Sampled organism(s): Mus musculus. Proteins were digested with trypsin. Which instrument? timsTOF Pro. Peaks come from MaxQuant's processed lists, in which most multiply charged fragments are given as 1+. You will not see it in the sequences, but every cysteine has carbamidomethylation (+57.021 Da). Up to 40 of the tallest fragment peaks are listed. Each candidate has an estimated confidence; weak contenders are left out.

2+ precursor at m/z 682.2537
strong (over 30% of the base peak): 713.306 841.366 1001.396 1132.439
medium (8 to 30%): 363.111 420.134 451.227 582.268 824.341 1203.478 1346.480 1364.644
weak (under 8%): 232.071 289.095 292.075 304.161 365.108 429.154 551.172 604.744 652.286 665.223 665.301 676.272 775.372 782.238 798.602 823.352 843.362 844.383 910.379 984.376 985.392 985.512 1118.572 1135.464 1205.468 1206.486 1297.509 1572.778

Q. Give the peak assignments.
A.
y2	304.161
y3	451.227
y4	582.268
y5	713.306
y6	841.366
y7	1001.396
y8	1132.439
y9	1203.478
b2	232.071
b3	363.111
b6	782.238
y6-H2O	823.352
y6-NH3	824.341
y7-NH3	984.376
internal CQ	289.095
internal MC	292.075
internal MCQ	420.134
internal MCQM	551.172

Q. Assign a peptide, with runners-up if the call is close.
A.
- CAMCQMMFER (99%)

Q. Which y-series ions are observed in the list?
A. y2, y3, y4, y5, y6, y7, y8 and y9.

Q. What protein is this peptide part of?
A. Serine peptidase inhibitor, Kazal type 5 (Spink5, Q148R4), residues 803 to 812.

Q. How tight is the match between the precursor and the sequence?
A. Compared with the calculated m/z (682.2578), the error amounts to -6.1 ppm.

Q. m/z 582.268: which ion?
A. Ion y4 is the peak at m/z 582.268: the last 4 residues (MFER), charge 1+.